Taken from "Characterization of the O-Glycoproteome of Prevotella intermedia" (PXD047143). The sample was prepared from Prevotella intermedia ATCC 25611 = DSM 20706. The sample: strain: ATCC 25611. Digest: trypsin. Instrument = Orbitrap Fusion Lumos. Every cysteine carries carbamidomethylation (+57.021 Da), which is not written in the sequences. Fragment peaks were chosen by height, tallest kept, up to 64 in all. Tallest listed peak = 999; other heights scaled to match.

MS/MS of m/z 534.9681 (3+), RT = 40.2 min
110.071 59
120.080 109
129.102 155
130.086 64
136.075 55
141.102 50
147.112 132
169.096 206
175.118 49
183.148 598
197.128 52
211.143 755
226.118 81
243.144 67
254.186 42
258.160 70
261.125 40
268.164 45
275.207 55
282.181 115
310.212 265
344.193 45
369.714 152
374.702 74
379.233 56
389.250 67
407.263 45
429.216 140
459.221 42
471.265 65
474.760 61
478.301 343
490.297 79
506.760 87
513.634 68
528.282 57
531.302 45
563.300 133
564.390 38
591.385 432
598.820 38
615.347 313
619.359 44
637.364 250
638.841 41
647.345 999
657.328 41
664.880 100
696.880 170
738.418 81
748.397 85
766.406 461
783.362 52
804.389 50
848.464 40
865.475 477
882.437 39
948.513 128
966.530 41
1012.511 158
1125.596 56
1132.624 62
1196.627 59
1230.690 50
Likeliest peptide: PLVPAIM[+15.9949]VEFTNKK (0.99)
Modified residues: oxidation on M7
Chemical formula: C74H123N17O20S
Calculated monoisotopic mass: 1601.8851 Da
Error: -1.6 ppm
Explained intensity: 88%
Bond coverage: 12 of 13
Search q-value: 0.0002
Precursor neutral mass: 1601.882 Da
Annotation:
F immonium	120.080
y1-H2O	129.102
y1-NH3	130.086
internal-PA-CO	141.102
y1	147.112
internal-PA	169.096
a2	183.148
internal-VP	197.128
b2	211.143
internal-NK	243.144
internal-IM[+15.9949]	261.125
internal-VPA	268.164
y2	275.207
internal-PAI	282.181
b3	310.212
internal-TNK	344.193
y6-H2O^2	374.702
y3	389.250
b4	407.263
internal-PAIM[+15.9949]	429.216
y8-CH4SO^2	474.760
b5	478.301
y4	490.297
y8^2	506.760
precursor-CH4SO^3	513.634
internal-PAIM[+15.9949]V	528.282
y9-CH4SO^2	531.302
y9^2	563.300
b6	591.385
y10^2	598.820
y11-CH4SO^2	615.347
y5-H2O	619.359
y5	637.364
y11^2	647.345
internal-PAIM[+15.9949]VE	657.328
y12-CH4SO^2	664.880
y12^2	696.880
b7	738.418
y6-H2O	748.397
y6	766.406
y7	865.475
b9-H2O	948.513
b9	966.530
y8	1012.511
y9	1125.596
y10	1196.627